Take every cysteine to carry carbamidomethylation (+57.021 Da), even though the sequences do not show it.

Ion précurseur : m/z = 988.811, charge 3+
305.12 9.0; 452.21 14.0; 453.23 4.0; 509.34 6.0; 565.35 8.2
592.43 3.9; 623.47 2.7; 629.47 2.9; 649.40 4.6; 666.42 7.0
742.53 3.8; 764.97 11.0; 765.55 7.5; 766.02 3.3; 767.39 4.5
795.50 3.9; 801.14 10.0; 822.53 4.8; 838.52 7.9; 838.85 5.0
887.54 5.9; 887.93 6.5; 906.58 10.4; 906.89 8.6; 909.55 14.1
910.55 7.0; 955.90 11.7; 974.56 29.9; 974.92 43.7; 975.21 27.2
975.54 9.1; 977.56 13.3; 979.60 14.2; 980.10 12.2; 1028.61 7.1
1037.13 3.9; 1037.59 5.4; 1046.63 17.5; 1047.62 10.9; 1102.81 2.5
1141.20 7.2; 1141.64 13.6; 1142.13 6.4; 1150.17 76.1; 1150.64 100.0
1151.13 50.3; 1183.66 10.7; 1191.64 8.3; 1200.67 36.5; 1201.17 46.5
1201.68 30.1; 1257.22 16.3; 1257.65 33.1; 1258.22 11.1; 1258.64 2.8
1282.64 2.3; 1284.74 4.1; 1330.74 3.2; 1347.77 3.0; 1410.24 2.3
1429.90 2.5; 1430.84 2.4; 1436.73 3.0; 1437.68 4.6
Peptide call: [+43.0058]-GFGFITPEDGKEDVFVHHSAIEGTGFK
Match probability: 75%
Not ruled out: none of these (prob. 25%)
Measured neutral mass: 2963.411 Da
What each peak is: 305.12 -> b3, 452.21 -> b4, 453.23 -> b4 isotope, 509.34 -> y5, 565.35 -> b5, 592.43 -> y11^2+, 666.42 -> b6, 764.97 -> y14^2+, 801.14 -> y22^3+, 906.58 -> y25^3+, 909.55 -> y9, 910.55 -> y9 isotope, 955.90 -> y26^3+, 979.60 -> y18^2+, 1037.13 -> y19^2+, 1046.63 -> y10, 1047.62 -> y10 isotope, 1141.20 -> y21-18^2+, 1150.17 -> y21^2+, 1183.66 -> y11, 1191.64 -> y22-18^2+, 1200.67 -> y22^2+, 1257.22 -> y23^2+ or b23^2+, 1282.64 -> y12, 1330.74 -> y24^2+, 1429.90 -> y13, 1430.84 -> y13 isotope, 1436.73 -> b13

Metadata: The sample was sourced from Acidithiobacillus caldus. Experimental condition: material: planktonic cells. Peptides were generated by digestion with trypsin. Spectra from LTQ Orbitrap Elite. Fragment tolerance: 0.5 m/z.